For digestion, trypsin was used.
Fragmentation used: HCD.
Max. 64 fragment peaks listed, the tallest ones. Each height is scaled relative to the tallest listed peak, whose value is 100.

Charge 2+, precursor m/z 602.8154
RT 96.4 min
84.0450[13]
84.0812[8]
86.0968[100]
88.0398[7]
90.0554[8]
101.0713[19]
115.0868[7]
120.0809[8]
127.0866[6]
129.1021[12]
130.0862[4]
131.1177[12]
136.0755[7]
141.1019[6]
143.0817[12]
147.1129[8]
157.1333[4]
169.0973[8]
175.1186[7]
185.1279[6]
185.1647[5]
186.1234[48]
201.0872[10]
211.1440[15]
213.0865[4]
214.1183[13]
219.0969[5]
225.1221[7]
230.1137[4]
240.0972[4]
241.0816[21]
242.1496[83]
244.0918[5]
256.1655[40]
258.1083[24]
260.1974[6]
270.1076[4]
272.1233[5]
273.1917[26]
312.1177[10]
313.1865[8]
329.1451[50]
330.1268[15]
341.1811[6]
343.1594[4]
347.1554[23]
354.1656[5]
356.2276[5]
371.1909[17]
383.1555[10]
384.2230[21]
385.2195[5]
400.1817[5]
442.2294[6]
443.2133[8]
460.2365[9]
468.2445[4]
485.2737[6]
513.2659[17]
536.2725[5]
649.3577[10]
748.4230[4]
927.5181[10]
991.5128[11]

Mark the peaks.
147.11 y1, 260.20 y2, 536.27 y4, 649.36 y5, 748.42 y6, 991.51 y8, 214.12 b2, 329.15 b3, 129.10 y1-H2O, 130.09 y1-NH3, 927.52 y8-CH4SO, 312.12 b3-NH3, 186.12 a2, 343.16 VDQ internal, 442.23 VDQV internal, 84.05 imm. E-H2O, 84.08 imm. K-NH3, 86.10 imm. L/I, 88.04 imm. D, 101.07 imm. Q

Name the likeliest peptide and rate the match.
1) NVDQVLM[+15.9949]ELK, confident